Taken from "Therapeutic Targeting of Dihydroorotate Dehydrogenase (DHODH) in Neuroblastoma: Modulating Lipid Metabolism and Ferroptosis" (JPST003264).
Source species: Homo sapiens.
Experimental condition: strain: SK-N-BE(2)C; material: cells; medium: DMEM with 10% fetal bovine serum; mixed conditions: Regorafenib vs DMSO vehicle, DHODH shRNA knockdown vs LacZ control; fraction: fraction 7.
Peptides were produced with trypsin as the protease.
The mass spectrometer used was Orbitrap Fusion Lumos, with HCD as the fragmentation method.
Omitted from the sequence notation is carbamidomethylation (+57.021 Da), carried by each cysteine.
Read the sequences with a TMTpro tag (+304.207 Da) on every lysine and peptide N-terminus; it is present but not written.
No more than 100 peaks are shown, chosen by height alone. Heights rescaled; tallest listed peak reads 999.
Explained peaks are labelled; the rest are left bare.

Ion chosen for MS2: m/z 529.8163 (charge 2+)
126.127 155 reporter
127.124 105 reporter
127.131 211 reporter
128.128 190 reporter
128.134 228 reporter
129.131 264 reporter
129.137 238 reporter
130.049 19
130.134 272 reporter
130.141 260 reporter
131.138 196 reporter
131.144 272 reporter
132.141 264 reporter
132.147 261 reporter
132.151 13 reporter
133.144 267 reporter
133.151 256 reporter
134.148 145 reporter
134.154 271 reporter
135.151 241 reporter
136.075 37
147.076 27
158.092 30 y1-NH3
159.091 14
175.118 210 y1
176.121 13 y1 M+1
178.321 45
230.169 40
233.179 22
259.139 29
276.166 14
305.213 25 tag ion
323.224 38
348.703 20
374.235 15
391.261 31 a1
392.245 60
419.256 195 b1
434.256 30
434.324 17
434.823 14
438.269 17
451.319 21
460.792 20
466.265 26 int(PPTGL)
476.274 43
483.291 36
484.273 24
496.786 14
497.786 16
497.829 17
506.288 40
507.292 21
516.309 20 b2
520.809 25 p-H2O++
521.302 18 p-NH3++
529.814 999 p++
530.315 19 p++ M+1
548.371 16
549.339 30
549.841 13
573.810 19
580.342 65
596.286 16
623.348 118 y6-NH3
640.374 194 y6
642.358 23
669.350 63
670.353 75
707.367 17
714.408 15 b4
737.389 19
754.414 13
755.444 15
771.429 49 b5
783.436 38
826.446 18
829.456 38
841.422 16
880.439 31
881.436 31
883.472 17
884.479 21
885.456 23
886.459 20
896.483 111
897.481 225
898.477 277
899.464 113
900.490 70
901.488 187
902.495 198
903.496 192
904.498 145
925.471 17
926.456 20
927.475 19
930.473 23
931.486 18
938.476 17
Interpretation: NPPTGLR (fairly confident)
Modifications: only the fixed ones
Molecular formula: C40[13C]7H80N12[15N]2O13
Precursor error: -2.3 ppm
Bonds covered: 5 of 6
Taxon: Homo sapiens
Neutral mass: 1057.618 Da